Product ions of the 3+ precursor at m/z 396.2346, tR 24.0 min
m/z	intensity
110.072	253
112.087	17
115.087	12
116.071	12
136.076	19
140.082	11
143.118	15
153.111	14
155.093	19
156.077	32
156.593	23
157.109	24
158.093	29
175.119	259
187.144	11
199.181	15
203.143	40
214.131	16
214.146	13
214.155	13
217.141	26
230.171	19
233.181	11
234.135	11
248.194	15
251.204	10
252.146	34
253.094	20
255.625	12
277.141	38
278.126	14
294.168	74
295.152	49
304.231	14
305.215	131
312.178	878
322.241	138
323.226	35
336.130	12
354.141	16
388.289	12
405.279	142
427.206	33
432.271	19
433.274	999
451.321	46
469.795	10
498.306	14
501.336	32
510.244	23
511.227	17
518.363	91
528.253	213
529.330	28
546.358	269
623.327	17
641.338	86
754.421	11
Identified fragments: [(175.12, "y_1"), (312.18, "y_2"), (156.59, "y_2^2"), (427.21, "y_3"), (528.25, "y_4"), (641.34, "y_5"), (754.42, "y_6"), (252.15, "y_6^3"), (433.27, "b_1"), (546.36, "b_2"), (157.11, "y_1-H2O"), (158.09, "y_1-NH3"), (294.17, "y_2-H2O"), (295.15, "y_2-NH3"), (510.24, "y_4-H2O"), (511.23, "y_4-NH3"), (255.63, "y_4-H2O^2"), (623.33, "y_5-H2O"), (529.33, "b_2-NH3"), (405.28, "a_1"), (518.36, "a_2"), (253.09, "int DH"), (336.13, "int TDH-H2O"), (354.14, "int TDH"), (110.07, "H immonium"), (112.09, "R-NH3 immonium"), (305.22, "cleaved tag")]
Ranking:
#1 [TMTpro]-QIITDHR (confidence 0.99)
Molecular formula: C45[13C]7H88N14[15N]2O15
Protein: Translation initiation factor eIF2B subunit beta (EIF2B2, P49770)
Position in protein: 44-50

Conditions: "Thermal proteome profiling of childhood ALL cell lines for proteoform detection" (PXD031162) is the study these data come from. Sample: Homo sapiens. Conditions of this sample: material: cells; health: childhood B cell precursor acute lymphoblastic leukemia; extract: soluble protein after heat treatment; fraction: 55. Proteins were cut into peptides with trypsin. Instrument = Q Exactive HF; fragmentation = HCD.